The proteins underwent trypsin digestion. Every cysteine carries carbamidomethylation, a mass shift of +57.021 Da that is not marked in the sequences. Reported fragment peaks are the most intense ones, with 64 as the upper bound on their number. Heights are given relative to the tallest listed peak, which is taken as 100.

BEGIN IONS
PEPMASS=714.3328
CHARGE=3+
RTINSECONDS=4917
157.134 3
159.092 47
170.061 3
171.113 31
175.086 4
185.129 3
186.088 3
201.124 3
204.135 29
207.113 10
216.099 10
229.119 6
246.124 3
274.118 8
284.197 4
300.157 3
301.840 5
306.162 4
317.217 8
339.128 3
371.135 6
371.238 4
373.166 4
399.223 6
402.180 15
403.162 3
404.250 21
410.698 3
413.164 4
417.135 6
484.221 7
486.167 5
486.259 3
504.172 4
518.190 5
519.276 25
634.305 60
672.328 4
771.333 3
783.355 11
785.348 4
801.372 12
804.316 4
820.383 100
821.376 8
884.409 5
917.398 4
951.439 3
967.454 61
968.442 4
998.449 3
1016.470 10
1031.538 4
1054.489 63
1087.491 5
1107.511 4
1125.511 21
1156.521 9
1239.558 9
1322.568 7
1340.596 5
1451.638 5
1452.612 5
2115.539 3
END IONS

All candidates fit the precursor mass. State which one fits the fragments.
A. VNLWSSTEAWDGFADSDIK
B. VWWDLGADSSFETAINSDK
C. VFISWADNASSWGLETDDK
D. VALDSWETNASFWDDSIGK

Which one? D, VALDSWETNASFWDDSIGK. b and y ions matched in the spectrum: 3 for A, 1 for B, 1 for C and 21 for D.

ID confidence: 99%
Annotation: 157.134 [AL-CO internal], 159.092 [imm(W)], 171.113 [b2], 185.129 [AL internal], 186.088 [NA internal], 201.124 [SI internal], 204.135 [y2], 216.099 [TN internal], 229.119 [LD internal], 246.124 [SW-CO internal], 274.118 [SW internal], 284.197 [b3], 300.157 [ALD internal], 317.217 [y3], 399.223 [b4], 402.180 [y7-NH3 2+], 403.162 [SWE internal], 404.250 [y4], 410.698 [y7 2+], 484.221 [y8 2+], 486.259 [b5], 504.172 [WDDS internal], 518.190 [DSWE internal], 519.276 [y5], 634.305 [y6], 672.328 [b6], 783.355 [b7-H2O], 801.372 [b7], 820.383 [y7], 884.409 [b8-H2O], 967.454 [y8], 998.449 [b9-H2O], 1016.470 [b9], 1054.489 [y9], 1087.491 [b10], 1107.511 [y10-H2O], 1125.511 [y10], 1156.521 [b11-H2O], 1239.558 [y11], 1340.596 [y12], 1451.638 [y13-H2O], 1452.612 [y13-NH3]